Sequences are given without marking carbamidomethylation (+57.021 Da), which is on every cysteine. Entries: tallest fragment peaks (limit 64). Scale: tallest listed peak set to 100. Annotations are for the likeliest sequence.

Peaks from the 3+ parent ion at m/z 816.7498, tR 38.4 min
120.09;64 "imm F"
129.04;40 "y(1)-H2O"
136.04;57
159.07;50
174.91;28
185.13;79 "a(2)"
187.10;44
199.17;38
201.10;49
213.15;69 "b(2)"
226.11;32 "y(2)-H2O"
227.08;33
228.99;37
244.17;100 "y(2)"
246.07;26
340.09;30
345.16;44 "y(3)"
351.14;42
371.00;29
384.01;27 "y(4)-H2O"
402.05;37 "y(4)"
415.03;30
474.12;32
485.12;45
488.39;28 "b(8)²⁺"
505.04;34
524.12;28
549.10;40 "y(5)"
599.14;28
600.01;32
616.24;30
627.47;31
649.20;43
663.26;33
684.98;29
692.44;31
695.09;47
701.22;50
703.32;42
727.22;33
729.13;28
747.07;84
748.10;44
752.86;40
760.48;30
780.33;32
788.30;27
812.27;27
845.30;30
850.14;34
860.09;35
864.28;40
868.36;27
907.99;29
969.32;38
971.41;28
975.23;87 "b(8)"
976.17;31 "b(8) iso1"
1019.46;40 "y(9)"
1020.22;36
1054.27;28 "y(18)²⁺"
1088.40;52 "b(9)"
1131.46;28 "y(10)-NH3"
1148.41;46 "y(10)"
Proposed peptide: IVEPMFEEIVLEDQNLFGTPK
Assignment confidence: 99%
PTMs: none
Error: -0.8 ppm
Explained intensity: 34%
Bonds covered: 10 of 20
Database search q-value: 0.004
Species: Drosophila melanogaster
Order not fixed by the main ion series: I1-V2, P4-E8, V10-L11, D13-L16, P20-K21

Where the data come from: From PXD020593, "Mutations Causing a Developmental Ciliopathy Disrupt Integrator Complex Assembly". Species listed for the study: Drosophila melanogaster and Homo sapiens. Conditions of this sample: strain: S2. Protein cleavage by trypsin. Which instrument? Orbitrap Fusion. MS2 resolution: low (0.5 m/z tolerance).